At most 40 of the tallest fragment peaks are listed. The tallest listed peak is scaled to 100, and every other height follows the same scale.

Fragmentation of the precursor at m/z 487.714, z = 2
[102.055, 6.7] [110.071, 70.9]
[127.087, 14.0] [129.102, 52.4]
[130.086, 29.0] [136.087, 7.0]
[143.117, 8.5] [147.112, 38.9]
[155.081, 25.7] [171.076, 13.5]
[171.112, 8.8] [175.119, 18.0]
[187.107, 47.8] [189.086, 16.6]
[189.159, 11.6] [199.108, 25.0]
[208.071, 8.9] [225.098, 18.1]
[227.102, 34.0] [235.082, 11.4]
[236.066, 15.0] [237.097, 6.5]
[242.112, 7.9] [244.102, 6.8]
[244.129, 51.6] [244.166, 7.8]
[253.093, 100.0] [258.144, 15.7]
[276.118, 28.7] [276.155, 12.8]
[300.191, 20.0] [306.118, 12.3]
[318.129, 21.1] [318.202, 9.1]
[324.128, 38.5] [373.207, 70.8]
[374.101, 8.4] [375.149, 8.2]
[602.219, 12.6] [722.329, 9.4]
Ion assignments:
ion	m/z
y(1)+ +K	147.112
y(2)+ +E	276.155
y(3)+ +P	373.207
y(6)+ +AYD	722.329
b(2)+ +DH	253.093
b(3)+ +A	324.128
b(4)++ +Y	244.102
b(5)+ +D	602.219
y(1)-H2O+	129.102
y(1)-NH3+	130.086
y(2)-H2O+	258.144
b(2)-H2O+	235.082
b(3)-H2O+	306.118
a(2)+	225.098
internal PE-CO	199.108
internal PE	227.102
imm E	102.055
imm H	110.071
Match: DHAYDPEK (secure, 99%)
Modifications: none; Molecular formula: C42H59N11O16; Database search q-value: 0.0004; From protein: V-type proton ATPase subunit F (DASC09_011190, A0AAV5QHF5); Residues: 105-112

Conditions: The biological source of the sample is Saccharomycopsis capsularis. Digestion enzyme: trypsin. The spectra were recorded on Q Exactive. Note that fragments of known charge are reported as if singly charged.